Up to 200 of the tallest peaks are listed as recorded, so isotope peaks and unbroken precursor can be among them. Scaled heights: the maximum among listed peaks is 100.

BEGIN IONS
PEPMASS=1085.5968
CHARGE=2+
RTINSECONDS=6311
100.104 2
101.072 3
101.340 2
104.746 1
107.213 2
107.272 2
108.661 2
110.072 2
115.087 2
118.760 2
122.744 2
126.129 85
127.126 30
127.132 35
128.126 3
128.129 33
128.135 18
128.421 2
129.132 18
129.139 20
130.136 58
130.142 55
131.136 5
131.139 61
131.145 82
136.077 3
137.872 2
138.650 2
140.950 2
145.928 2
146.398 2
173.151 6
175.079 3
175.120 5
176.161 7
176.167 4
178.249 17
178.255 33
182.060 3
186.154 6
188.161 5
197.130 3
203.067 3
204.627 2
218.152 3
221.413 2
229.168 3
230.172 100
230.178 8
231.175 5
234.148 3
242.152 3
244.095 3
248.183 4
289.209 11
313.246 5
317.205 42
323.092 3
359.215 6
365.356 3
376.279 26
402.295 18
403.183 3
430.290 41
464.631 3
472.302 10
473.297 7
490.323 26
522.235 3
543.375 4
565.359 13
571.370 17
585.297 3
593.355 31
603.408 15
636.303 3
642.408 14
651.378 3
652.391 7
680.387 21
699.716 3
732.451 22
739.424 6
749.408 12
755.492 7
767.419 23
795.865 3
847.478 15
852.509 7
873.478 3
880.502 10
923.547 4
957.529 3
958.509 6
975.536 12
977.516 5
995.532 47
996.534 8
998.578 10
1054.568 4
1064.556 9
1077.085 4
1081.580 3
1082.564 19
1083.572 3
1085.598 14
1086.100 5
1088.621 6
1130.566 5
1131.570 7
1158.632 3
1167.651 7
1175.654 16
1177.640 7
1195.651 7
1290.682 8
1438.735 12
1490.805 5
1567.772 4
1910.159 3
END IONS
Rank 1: (tmt)-SIYSSLDSIQDELNK(tmt)
Certainty: 99%
Modifications: a TMT 6/10/11-plex tag on the N-terminus and a TMT 6/10/11-plex tag on K15; Cleavages seen: 14 of 14; Taxon: Desulfitobacterium hafniense; Neutral mass: 2169.179 Da; Order taken from the database: none
Labelled peaks: 376.279 y1; 490.323 y2; 603.408 y3; 732.451 y4; 847.478 y5; 975.536 y6; 1088.621 y7; 1175.654 y8; 1290.682 y9; 1490.805 y11; 317.205 b1; 430.290 b2; 593.355 b3; 680.387 b4; 767.419 b5; 880.502 b6; 995.532 b7; 1082.564 b8; 1195.651 b9; 1438.735 b11; 1567.772 b12; 473.297 y2-NH3; 957.529 y6-H2O; 958.509 y6-NH3; 1158.632 y8-NH3; 749.408 b5-H2O; 977.516 b7-H2O; 1064.556 b8-H2O; 1177.640 b9-H2O; 289.209 a1; 402.295 a2; 565.359 a3; 652.391 a4; 739.424 a5; 852.509 a6; 1054.568 a8; 1167.651 a9; 1077.085 prec-NH3²⁺; 1085.598 prec²⁺; 203.067 int DS; 242.152 int IQ; 244.095 int QD; 403.183 int SSLD; 101.072 immonium Q; 136.077 immonium Y; 230.172 intact tag; 126.129 tag reporter; 127.126 tag reporter; 127.132 tag reporter; 128.126 tag reporter; 128.129 tag reporter; 128.135 tag reporter; 129.132 tag reporter; 129.139 tag reporter; 130.136 tag reporter; 130.142 tag reporter; 131.136 tag reporter; 131.139 tag reporter; 131.145 tag reporter; 231.175 intact tag 13C; 996.534 b7 13C; 1083.572 b8 13C; 1086.100 prec²⁺ 13C

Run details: The sample analysed here came from Desulfitobacterium hafniense DCB-2. The sample: strain: DCB-2; material: cells; extract: OFF-Gel peptide fraction; fraction: 01. Proteolytic enzyme: trypsin. Fragmentation: HCD; instrument: Orbitrap Fusion Lumos.